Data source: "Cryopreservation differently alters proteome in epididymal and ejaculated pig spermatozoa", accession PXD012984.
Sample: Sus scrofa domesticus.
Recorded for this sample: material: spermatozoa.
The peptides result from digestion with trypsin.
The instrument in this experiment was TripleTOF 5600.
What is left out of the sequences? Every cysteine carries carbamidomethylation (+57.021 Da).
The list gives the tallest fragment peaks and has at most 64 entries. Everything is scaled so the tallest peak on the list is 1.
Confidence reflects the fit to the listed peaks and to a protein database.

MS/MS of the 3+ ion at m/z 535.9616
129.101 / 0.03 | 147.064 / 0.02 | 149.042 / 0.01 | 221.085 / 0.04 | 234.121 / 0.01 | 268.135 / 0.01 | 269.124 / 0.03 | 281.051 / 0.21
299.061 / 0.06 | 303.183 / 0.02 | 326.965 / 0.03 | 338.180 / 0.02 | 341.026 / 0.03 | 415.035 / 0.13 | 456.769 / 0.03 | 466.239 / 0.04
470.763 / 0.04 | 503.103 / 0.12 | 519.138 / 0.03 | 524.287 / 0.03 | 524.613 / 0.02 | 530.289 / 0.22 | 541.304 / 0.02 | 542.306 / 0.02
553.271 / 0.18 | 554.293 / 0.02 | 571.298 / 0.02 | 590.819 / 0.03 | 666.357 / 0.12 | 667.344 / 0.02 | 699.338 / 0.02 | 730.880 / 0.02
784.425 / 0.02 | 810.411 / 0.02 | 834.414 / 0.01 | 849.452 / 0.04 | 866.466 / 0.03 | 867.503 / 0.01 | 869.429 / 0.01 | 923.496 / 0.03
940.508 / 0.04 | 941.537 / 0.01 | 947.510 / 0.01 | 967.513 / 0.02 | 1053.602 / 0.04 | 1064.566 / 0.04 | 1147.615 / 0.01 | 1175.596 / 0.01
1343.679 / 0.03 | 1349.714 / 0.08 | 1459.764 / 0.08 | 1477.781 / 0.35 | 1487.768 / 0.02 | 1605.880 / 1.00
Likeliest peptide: KQERPTSLLSYQR (0.99)
Modifications: none; Formula: C69H116N22O22; Mass error: -0.3 ppm; Backbone bonds with an ion: 9 of 12; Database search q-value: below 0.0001; From protein: Calicin (CCIN, F1ST87); Order not fixed by the main ion series: E3-R4, S7-L8, Q12-R13
Ions assigned:
129.101 / 0.03 ? | 147.064 / 0.02 ? | 149.042 / 0.01 ? | 221.085 / 0.04 ? | 234.121 / 0.01 ? | 268.135 / 0.01 y4-18(2+) | 269.124 / 0.03 ? | 281.051 / 0.21 ?
299.061 / 0.06 ? | 303.183 / 0.02 y2 | 326.965 / 0.03 ? | 338.180 / 0.02 ? | 341.026 / 0.03 ? | 415.035 / 0.13 ? | 456.769 / 0.03 ? | 466.239 / 0.04 y3
470.763 / 0.04 b8(2+) | 503.103 / 0.12 ? | 519.138 / 0.03 ? | 524.287 / 0.03 b4-18 | 524.613 / 0.02 ? | 530.289 / 0.22 p-17(3+) | 541.304 / 0.02 ? | 542.306 / 0.02 b4
553.271 / 0.18 y4 | 554.293 / 0.02 ? | 571.298 / 0.02 ? | 590.819 / 0.03 ? | 666.357 / 0.12 y5 | 667.344 / 0.02 ? | 699.338 / 0.02 ? | 730.880 / 0.02 y12-17(2+)
784.425 / 0.02 ? | 810.411 / 0.02 b7-17 | 834.414 / 0.01 ? | 849.452 / 0.04 y7-17 | 866.466 / 0.03 y7 | 867.503 / 0.01 ? | 869.429 / 0.01 ? | 923.496 / 0.03 b8-17
940.508 / 0.04 b8 | 941.537 / 0.01 ? | 947.510 / 0.01 ? | 967.513 / 0.02 y8 | 1053.602 / 0.04 b9 | 1064.566 / 0.04 y9 | 1147.615 / 0.01 ? | 1175.596 / 0.01 ?
1343.679 / 0.03 ? | 1349.714 / 0.08 y11 | 1459.764 / 0.08 y12-18 | 1477.781 / 0.35 y12 | 1487.768 / 0.02 ? | 1605.880 / 1.00 ?